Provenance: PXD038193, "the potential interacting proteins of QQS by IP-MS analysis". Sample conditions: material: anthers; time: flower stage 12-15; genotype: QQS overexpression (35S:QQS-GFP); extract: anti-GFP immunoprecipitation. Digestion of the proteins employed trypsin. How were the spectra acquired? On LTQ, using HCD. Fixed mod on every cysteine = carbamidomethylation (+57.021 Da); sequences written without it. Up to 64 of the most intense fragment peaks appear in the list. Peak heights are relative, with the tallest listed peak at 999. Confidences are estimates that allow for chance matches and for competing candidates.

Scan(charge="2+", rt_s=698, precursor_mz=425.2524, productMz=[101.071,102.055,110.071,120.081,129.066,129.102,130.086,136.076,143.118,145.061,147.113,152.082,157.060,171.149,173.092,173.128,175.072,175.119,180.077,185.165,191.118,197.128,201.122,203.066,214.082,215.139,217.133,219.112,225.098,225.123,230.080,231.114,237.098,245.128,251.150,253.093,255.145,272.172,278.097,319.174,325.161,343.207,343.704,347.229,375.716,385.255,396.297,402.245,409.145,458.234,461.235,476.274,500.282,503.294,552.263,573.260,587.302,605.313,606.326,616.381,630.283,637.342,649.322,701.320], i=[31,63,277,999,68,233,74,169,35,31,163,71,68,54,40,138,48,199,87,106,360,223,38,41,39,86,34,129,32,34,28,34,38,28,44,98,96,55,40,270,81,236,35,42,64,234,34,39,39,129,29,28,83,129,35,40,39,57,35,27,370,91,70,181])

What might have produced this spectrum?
{"VLHDPIR": "95%"}

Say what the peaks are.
{"imm. H": 110.071, "y(1)": 175.119, "a(2)": 185.165, "y(5)^2": 319.174, "y(6)^2": 375.716, "y(3)": 385.255, "y(4)": 500.282, "y(5)": 637.342}

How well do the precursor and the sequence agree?
From the calculated m/z, 425.2507, an error of +4.0 ppm follows.

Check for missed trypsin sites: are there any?
Missed cleavages: none.

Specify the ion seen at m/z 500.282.
m/z: 500.282 | Ion: y(4) | Description: the last 4 residues (DPIR), charge 1+

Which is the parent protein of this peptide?
Alkaline/neutral invertase CINV1 (CINV1, Q9LQF2), residues 177 to 183.